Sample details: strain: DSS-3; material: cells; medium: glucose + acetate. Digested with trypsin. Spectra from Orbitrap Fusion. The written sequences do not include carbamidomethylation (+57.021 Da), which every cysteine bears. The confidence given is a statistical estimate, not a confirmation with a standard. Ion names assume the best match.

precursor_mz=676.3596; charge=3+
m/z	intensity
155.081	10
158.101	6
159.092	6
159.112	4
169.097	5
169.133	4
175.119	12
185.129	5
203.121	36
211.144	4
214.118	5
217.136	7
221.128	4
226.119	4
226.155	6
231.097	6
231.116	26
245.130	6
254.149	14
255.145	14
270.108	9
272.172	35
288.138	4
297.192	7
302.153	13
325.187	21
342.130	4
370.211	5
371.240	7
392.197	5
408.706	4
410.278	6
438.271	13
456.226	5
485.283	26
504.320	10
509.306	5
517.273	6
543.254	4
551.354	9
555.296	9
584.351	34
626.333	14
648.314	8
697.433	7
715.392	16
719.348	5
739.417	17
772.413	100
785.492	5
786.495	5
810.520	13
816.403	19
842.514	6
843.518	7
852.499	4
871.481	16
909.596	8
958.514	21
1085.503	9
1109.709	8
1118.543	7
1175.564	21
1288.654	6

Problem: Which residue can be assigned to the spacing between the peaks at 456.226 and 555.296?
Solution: A residue mass of 99.068, that of valine (V), matches the observed gap of 99.070.

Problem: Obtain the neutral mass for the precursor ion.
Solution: 2026.057 Da, calculated as (m/z − 1.00728) × 3.

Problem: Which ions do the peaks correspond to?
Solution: y1 (175.119); y2 (272.172); y3 (371.240); y4 (485.283); y5 (584.351); y6 (715.392); y7 (772.413); y8 (871.481); y9 (958.514); y10 (1118.543); y11 (1175.564); y12 (1288.654); b2 (231.116); b3 (302.153); b5 (456.226); b6 (555.296); b7 (626.333); b8 (739.417); b9 (852.499); y2-NH3 (255.145); a2 (203.121); int PG (155.081); int AP (169.097); int AL (185.129); int VN (214.118); int APG (226.119); int PGV (254.149); int VGM (288.138); int VAPG (325.187); int PGVAL (438.271); int PGVALL (551.354)

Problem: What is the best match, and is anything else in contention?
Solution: MVAPGVALLGCSVGMVNVPR
Confidence in the match: 0.99

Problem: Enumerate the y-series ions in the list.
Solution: y1, y2, y3, y4, y5, y6, y7, y8, y9, y10, y11 and y12.